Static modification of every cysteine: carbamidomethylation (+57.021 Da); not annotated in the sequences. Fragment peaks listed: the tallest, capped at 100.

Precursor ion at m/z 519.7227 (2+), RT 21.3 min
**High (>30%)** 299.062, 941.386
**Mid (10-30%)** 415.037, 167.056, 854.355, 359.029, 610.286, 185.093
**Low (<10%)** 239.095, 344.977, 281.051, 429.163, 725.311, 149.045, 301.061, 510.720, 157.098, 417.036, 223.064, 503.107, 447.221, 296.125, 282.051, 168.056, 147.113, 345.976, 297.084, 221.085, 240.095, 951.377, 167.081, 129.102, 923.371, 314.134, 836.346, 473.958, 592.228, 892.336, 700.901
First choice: PSEDYGNEK
Posterior probability: 0.99
Alternatives: none close
Mods: none
From protein: Serine/threonine-protein phosphatase 2B catalytic subunit gamma isoform (PPP3CC, P48454)
Position in protein: 231-239
Protein's organism: Homo sapiens
Observed mass: 1037.431 Da
Identified fragments: 129.102 y(1)-H2O; 147.113 y(1); 157.098 a(2); 167.081 b(2)-H2O; 185.093 b(2); 296.125 b(3)-H2O; 314.134 b(3); 429.163 b(4); 447.221 y(4); 510.720 prec-H2O++; 592.228 b(5); 610.286 y(5); 725.311 y(6); 836.346 y(7)-H2O; 854.355 y(7); 892.336 b(8); 923.371 y(8)-H2O; 941.386 y(8)

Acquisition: Derived from Homo sapiens. Fragmentation was done with HCD.